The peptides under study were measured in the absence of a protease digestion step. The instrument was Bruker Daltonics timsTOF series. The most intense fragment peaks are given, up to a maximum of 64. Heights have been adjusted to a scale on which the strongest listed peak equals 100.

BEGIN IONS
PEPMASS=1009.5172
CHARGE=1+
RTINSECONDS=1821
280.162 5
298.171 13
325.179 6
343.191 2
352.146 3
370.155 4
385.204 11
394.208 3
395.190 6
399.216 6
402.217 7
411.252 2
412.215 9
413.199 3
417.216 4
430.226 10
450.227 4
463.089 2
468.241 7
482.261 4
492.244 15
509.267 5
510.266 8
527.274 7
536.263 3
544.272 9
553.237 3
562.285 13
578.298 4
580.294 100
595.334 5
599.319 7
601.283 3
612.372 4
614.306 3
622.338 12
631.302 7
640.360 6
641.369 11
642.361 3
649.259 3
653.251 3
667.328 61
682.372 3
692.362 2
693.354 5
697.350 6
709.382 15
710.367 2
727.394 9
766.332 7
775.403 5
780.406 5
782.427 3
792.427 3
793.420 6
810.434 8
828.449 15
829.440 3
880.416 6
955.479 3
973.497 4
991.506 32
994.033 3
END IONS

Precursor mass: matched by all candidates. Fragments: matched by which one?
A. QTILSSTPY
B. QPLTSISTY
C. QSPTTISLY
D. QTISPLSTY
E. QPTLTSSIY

Candidate D.

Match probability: 99%
Peaks accounted for: 580.294 y5; 667.328 y6; 991.506 prec-H2O; 828.449 b8; 709.382 b7-H2O; 298.171 int(ISP); 562.285 y5-H2O; 622.338 b6-H2O; 385.204 int(SPLS); 430.226 b4; 727.394 b7; 412.215 b4-H2O; 810.434 b8-H2O; 510.266 b5-NH3; 527.274 b5; 399.216 int(TISP); 640.360 b6; 780.406 y7; 509.267 b5-H2O; 280.162 int(ISP-H2O); 370.155 y3; 612.372 a6; 352.146 y3-H2O; 829.440 b8 M+1; 413.199 b4-NH3; 411.252 int(ISPL); 343.191 b3; 710.367 b7-NH3